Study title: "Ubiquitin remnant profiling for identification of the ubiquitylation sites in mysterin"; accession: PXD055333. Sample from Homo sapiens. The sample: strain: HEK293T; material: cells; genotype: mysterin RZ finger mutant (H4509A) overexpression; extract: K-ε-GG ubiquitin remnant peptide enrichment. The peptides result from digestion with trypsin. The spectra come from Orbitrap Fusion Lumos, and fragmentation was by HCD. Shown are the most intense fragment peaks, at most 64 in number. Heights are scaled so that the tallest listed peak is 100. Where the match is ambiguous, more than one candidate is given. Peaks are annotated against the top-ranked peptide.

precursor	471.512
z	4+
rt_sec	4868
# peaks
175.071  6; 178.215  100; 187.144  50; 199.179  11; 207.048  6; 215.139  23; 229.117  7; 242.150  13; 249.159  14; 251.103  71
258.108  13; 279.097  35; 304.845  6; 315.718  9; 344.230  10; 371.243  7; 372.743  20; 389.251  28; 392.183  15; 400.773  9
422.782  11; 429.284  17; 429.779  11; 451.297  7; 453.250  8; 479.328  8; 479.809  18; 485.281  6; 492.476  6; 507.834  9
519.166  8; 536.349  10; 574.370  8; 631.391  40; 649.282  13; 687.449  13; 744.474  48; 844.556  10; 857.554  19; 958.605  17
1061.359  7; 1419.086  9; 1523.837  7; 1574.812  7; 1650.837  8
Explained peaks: 389.251 is y2; 631.391 is y3; 744.474 is y4; 372.743 is y4^2; 857.554 is y5; 429.284 is y5^2; 958.605 is y6; 479.809 is y6^2; 536.349 is y7^2; 279.097 is b2; 392.183 is b3; 649.282 is b5; 371.243 is y2-H2O; 251.103 is a2; 187.144 is internal LT-CO; 215.139 is internal LT; 242.150 is internal IQ; 258.108 is internal QE; 485.281 is internal K(+114.04)K(+114.04)
Call: DYIQEYLTLLK(+114.04)K(+114.04)K (0.90)
Modified residues: a diglycine remnant of ubiquitin on K11 and a diglycine remnant of ubiquitin on K12 | Molecular formula: C86H139N21O26 | Calculated monoisotopic mass: 1882.0200 Da | Bond coverage: 9 of 12 | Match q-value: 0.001 | From protein: E3 ubiquitin-protein ligase RNF213 (RNF213, Q63HN8) | Species: Homo sapiens | Order not shown by the fragments: D1-Y2, Q4-E5, K12-K13